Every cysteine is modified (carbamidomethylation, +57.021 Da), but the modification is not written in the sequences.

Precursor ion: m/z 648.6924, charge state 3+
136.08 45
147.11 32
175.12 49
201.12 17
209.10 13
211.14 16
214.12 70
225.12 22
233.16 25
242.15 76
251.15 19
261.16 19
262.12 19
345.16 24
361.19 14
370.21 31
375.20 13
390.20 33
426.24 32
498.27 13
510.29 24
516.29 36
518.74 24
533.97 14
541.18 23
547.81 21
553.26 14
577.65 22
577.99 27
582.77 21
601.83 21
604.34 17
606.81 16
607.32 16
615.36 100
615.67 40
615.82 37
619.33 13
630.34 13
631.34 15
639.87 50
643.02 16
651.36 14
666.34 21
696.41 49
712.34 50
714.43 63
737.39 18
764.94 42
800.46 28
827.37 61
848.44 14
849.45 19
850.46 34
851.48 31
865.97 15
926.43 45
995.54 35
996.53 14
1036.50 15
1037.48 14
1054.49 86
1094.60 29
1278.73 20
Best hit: VNMAHLAIVGSHVVNGVAR (prob. 0.99)
Modifications: none
Calculated mass: 1943.0523 Da
Precursor error: +1.6 ppm
From protein: Alpha-1,4 glucan phosphorylase (PSYICH_LOCUS817, A0A9P0CIF6)
Location: 440-458
Taxon: Psylliodes chrysocephalus
Precursor neutral mass: 1943.055 Da
Order not fixed by the main ion series: G10-S11, N15-A18
Assigned peaks: {"175.12": "y1", "516.29": "y5", "615.36": "y6", "714.43": "y7", "851.48": "y8", "426.24": "y8^2", "995.54": "y10", "498.27": "y10^2", "1094.60": "y11", "547.81": "y11^2", "604.34": "y12^2", "1278.73": "y13", "639.87": "y13^2", "696.41": "y14^2", "764.94": "y15^2", "800.46": "y16^2", "533.97": "y16^3", "865.97": "y17^2", "577.65": "y17^3", "615.67": "y18^3", "214.12": "b2", "345.16": "b3", "553.26": "b5", "666.34": "b6", "850.46": "b8", "615.82": "b12^2", "606.81": "b12-18^2", "607.32": "b12-17^2", "643.02": "prec-17^3", "209.10": "internal-AH", "251.15": "internal-HL", "370.21": "internal-VVNG", "577.99": "y17^3 13C"}

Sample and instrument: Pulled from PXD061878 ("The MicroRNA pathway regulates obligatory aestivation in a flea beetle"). The sample analysed here came from Psylliodes chrysocephalus. Recorded for this sample: material: whole body, adult females (pool of 4). Protease: trypsin. Instrument: Q Exactive, HCD.